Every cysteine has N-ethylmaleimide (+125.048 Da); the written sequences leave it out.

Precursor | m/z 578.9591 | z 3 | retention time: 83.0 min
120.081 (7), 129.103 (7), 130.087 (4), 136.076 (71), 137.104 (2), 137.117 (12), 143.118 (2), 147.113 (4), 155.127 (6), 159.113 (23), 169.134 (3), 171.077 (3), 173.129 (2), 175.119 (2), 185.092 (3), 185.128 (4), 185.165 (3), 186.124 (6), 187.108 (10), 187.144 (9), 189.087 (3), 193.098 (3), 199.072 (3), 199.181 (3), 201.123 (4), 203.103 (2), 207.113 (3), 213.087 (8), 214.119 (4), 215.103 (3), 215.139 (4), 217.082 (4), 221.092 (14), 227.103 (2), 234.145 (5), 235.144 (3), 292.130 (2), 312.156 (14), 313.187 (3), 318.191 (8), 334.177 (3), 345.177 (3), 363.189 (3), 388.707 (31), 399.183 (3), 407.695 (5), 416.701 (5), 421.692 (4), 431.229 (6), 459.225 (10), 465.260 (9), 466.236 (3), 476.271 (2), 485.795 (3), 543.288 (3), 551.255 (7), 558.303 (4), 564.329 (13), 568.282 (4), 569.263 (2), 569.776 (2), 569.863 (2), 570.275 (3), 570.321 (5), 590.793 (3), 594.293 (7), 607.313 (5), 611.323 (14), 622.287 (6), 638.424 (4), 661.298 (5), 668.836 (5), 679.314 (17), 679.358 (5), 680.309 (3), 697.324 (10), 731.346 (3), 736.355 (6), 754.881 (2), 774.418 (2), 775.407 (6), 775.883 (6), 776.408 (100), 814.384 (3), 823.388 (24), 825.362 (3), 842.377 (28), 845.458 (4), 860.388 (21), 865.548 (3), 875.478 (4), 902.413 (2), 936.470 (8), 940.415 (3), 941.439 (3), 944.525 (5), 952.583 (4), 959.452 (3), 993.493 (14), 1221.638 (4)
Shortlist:
#1 ESTDK(+8)QYVPDVFYK(+8): 0.99
PTMs: a heavy SILAC label on K5 and a heavy SILAC label on K14
Calculated mass: 1733.8483 Da
Labelled peaks: 120.081 immonium F, 136.076 immonium Y, 137.117 y1-H2O, 155.127 y1, 185.092 int(PD-CO), 187.108 int(DV-CO), 189.087 a2, 199.072 b2-H2O, 213.087 int(PD), 215.103 int(DV), 217.082 b2, 292.130 int(QY), 312.156 int(VPD), 318.191 y2, 388.707 y6++, 421.692 b7-H2O++, 459.225 int(PDVF), 465.260 y3, 551.255 b5-H2O, 564.329 y4, 569.263 b5, 622.287 int(PDVFY), 679.314 b6-H2O, 679.358 y5, 697.324 b6, 776.408 y6, 842.377 b7-H2O, 860.388 b7, 875.478 y7, 941.439 b8-H2O, 959.452 b8

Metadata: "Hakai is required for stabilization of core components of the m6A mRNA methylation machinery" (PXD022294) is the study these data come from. The sample was prepared from Drosophila melanogaster. Conditions of this sample: strain: S2R+; material: cells; silac mix: Hakai knockdown (heavy) vs lacZ control knockdown (light), forward. Enzyme: trypsin. Spectra were acquired by HCD fragmentation; the instrument was Q Exactive Plus.